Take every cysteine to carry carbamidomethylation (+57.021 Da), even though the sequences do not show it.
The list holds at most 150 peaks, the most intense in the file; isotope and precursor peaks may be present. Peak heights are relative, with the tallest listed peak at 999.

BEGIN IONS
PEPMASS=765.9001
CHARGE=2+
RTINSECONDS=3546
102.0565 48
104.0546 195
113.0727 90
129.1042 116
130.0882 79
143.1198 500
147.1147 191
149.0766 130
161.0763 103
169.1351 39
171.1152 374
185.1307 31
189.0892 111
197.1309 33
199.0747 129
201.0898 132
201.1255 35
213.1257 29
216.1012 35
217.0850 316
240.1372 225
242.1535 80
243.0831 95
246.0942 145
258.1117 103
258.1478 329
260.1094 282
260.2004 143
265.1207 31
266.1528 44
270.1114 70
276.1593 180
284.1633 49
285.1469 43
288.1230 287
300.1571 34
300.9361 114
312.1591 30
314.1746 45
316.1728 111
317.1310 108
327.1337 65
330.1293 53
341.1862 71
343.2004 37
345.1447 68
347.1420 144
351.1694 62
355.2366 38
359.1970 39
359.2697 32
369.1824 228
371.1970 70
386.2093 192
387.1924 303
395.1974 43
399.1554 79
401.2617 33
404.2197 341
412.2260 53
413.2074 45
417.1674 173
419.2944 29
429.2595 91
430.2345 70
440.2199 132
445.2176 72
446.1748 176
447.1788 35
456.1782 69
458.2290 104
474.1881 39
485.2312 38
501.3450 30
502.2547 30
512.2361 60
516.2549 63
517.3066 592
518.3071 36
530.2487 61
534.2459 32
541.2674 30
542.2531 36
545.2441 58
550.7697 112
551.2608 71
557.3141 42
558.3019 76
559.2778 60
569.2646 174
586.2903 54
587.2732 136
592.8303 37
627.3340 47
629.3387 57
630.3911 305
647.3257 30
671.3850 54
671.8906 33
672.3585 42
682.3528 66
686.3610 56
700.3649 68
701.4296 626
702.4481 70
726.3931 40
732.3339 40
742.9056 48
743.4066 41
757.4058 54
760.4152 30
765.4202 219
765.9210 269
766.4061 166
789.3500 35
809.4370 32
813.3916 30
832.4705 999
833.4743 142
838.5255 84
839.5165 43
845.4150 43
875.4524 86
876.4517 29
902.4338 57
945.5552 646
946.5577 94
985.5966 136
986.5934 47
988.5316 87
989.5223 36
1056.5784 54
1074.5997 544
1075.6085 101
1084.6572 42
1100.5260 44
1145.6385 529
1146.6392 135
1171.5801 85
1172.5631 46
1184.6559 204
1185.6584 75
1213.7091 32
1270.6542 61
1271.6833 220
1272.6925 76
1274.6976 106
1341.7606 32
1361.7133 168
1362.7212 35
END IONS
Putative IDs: {"MQSPVLDLLEEEK": "confident, 99%"}
Modified residues: none
Calculated mass: 1529.7647 Da
Precursor error: +13.7 ppm
Backbone bonds with an ion: 9 of 12
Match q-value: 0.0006
Protein: Thioredoxin (trxA, A0A2R8A1R7)
Protein's organism: Carnobacterium divergens
Stretches of unproven order: M1-Q2, P4-V5
Explained peaks: 147.1147 [y(1)], 276.1593 [y(2)], 534.2459 [y(4)], 647.3257 [y(5)], 760.4152 [y(6)], 875.4524 [y(7)], 988.5316 [y(8)], 1184.6559 [y(10)], 592.8303 [y(10)^2+], 1271.6833 [y(11)], 260.1094 [b(2)], 347.1420 [b(3)], 129.1042 [y(1)-18], 130.0882 [y(1)-17], 258.1478 [y(2)-18], 387.1924 [y(3)-18], 243.0831 [b(2)-17], 102.0565 [immonium E], 104.0546 [immonium M], 876.4517 [y(7) isotope], 1185.6584 [y(10) isotope], 1272.6925 [y(11) isotope]
Probably co-isolated: GLSEAEIMAIIQEK (2+, m/z 766.42): 171.1152 [b(2)], 404.2197 [y(3)], 458.2290 [b(5)], 517.3066 [y(4)], 587.2732 [b(6)], 630.3911 [y(5)], 701.4296 [y(6)], 832.4705 [y(7)], 902.4338 [b(9)], 945.5552 [y(8)], 1074.5997 [y(9)], 1145.6385 [y(10)], 1361.7133 [y(12)]

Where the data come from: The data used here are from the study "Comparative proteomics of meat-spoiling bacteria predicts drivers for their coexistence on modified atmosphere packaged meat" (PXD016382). Conditions of this sample: material: bacterial cells; medium: meat simulation medium; time: exponential growth phase. Digestion of the proteins employed trypsin. Instrument used: Q Exactive HF-X. Fragmentation used: HCD.